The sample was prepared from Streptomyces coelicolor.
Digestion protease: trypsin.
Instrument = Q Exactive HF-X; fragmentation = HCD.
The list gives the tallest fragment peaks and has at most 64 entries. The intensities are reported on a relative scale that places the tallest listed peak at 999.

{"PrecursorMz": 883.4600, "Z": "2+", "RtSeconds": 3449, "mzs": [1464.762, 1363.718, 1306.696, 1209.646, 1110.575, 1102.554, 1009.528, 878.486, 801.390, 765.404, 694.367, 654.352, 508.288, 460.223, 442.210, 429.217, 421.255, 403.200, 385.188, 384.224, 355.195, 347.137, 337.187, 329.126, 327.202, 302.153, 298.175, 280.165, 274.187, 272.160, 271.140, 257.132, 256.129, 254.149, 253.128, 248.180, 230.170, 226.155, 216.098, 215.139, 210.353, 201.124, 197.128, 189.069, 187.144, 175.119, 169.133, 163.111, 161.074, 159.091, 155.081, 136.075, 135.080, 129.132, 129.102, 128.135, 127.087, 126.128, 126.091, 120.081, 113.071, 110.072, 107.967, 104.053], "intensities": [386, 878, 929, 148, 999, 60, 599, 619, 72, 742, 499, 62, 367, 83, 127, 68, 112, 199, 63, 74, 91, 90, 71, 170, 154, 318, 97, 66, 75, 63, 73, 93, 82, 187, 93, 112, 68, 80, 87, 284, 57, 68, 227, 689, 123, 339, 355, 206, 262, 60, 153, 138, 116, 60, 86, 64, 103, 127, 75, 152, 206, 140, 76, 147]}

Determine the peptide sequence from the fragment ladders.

The precursor at m/z 883.4600 with charge 2+ has a neutral mass of 1764.905 Da.

y ladder (C-terminus first), start = water + proton (19.018):
y1 175.119: +156.101 = R
y2 274.187: +99.068 = V
y3 421.255: +147.068 = F
y4 508.288: +87.033 = S
y5 694.367: +186.079 = W
y6 765.404: +71.037 = A
y7 878.486: +113.082 = L/I
y8 1009.528: +131.042 = M
y9 1110.575: +101.047 = T
y10 1209.646: +99.071 = V
y11 1306.696: +97.050 = P
y12 1363.718: +57.022 = G
y13 1464.762: +101.044 = T
End of the y ladder to MH+: 301.15 = an unassigned stretch

b ladder as read from the N-terminus, with a proton (1.007) as the base:
b2 189.069: +188.062 = a gap that could be G + M, or S + T
b3 302.153: +113.084 = L/I
b4 403.200: +101.047 = T
b5 460.223: +57.023 = G

From these steps alone: <188.062>LTGPVTMLAWSFVR. Each L may be isoleucine.

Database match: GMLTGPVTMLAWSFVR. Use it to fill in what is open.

GM weighs 188.062, for the gap of 188.062.
Whole peptide: calculated 1764.906 Da, measured 1764.905.

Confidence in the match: 99%
Annotation: 175.119 y1 | 274.187 y2 | 421.255 y3 | 508.288 y4 | 694.367 y5 | 765.404 y6 | 878.486 y7 | 1009.528 y8 | 1110.575 y9 | 1209.646 y10 | 1306.696 y11 | 1363.718 y12 | 1464.762 y13 | 189.069 b2 | 302.153 b3 | 403.200 b4 | 460.223 b5 | 385.188 b4-H2O | 442.210 b5-H2O | 161.074 a2 | 127.087 internal GP-CO | 155.081 internal GP | 169.133 internal PV-CO | 187.144 internal LT-CO | 197.128 internal PV | 201.124 internal VT | 215.139 internal LT | 254.149 internal GPV | 256.129 internal TGP | 272.160 internal LTG | 280.165 internal PVT-H2O | 298.175 internal PVT | 355.195 internal TGPV | 429.217 internal PVTM | 104.053 imm. M | 120.081 imm. F | 159.091 imm. W